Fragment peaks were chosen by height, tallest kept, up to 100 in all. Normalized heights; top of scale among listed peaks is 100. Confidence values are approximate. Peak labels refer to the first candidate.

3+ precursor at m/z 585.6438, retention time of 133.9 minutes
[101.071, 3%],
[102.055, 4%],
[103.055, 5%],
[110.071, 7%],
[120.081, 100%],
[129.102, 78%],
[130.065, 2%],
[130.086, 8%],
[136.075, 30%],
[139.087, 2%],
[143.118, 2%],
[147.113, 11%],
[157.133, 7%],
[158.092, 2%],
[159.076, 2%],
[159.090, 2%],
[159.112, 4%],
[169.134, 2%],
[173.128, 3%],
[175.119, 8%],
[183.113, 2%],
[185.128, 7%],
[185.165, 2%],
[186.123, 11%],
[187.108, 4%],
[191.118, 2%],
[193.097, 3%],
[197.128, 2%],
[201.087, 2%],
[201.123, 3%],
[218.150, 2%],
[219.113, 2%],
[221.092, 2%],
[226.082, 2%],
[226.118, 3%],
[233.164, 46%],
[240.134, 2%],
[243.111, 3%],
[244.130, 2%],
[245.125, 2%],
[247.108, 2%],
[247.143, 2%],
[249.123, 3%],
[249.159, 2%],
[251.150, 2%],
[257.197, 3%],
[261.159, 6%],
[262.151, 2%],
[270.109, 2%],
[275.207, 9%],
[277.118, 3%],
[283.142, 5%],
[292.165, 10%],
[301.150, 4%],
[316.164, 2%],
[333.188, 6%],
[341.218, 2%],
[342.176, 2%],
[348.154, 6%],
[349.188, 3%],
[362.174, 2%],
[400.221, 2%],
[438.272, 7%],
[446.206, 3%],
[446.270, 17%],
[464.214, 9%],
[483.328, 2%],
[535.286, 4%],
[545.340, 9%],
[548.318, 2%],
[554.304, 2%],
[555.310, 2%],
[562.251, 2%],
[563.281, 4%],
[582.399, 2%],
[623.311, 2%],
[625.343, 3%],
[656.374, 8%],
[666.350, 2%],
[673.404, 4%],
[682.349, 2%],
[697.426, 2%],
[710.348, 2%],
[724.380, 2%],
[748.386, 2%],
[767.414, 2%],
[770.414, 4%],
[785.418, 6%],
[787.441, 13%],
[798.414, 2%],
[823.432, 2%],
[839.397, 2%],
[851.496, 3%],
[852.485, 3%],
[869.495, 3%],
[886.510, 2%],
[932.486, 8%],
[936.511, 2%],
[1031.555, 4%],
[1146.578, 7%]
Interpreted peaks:
imm. E	102.055
imm. F	120.081
y1-H2O	129.102
y1-NH3	130.086
imm. Y	136.075
y1	147.113
int. GK	186.123
int. AF-CO	191.118
int. YG-CO	193.097
int. EA	201.087
int. AF	219.113
int. YG	221.092
a2	233.164
int. KD	244.130
int. VF	247.143
int. FE-CO	249.123
y2-H2O	257.197
b2	261.159
y2	275.207
int. FE	277.118
int. YK	292.165
int. GKD	301.150
int. FEA	348.154
int. YGK	349.188
int. GKDV	400.221
y3	438.272
int. YGKD	464.214
y5	656.374
y11++	666.350
y6-H2O	767.414
y6	785.418
b7	823.432
y7	932.486
y8	1031.555
y9	1146.578
Match: FIYGKDVFEAFYKK
P(correct): 99%
Modifications: none | Elemental formula: C88H123N17O21 | Monoisotopic mass: 1753.9079 Da | Precursor error: +0.9 ppm | Backbone bonds with an ion: 10 of 13 | Organism: Homo sapiens | Observed mass: 1753.910 Da | Order taken from the database: F1-I2, G4-K5, A10-F11

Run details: The sample derives from Homo sapiens. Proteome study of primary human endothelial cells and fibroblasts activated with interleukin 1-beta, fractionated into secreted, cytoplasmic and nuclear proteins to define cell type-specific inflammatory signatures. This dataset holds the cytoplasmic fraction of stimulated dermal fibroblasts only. Experimental condition: material: primary fibroblasts; treatment: interleukin 1-beta; extract: cytoplasmic fraction; method: Q Exactive, data-dependent, label-free. Digestion was done with trypsin. Fragmentation | HCD.